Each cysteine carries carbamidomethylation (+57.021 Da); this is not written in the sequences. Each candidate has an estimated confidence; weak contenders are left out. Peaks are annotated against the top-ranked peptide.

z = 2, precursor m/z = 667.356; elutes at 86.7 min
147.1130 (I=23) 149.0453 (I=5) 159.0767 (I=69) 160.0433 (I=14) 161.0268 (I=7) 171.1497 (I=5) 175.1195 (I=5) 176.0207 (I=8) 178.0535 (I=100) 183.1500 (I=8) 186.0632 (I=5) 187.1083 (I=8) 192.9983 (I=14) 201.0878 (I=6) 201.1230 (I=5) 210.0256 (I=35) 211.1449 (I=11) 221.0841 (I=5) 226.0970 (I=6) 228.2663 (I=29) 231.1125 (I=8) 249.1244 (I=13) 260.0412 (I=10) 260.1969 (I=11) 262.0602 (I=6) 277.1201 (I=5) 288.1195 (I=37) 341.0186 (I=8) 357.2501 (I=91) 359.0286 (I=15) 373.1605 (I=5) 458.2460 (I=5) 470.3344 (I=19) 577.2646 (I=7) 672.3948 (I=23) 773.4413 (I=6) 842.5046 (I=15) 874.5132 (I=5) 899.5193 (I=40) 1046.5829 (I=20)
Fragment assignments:
ion	m/z
y1	147.1130
y2	260.1969
y3	357.2501
y4	470.3344
y6	672.3948
y8	842.5046
y9	899.5193
y10	1046.5829
b2	159.0767
b3	288.1195
internal IP-28	183.1500
internal AE	201.0878
internal IS	201.1230
internal IP	211.1449
internal EF-28	249.1244
internal EF	277.1201
Interpretation: SAEFGGISDIPLK
Probability correct: 0.99
Next best: -
Backbone bonds with an ion: 9 of 12
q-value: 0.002
Residues whose order the peaks leave open: S1-A2, G6-I7, S8-D9

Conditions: The sample derives from Temnothorax nylanderi. Peptides were produced with trypsin as the protease. Instrument: Q Exactive HF, HCD.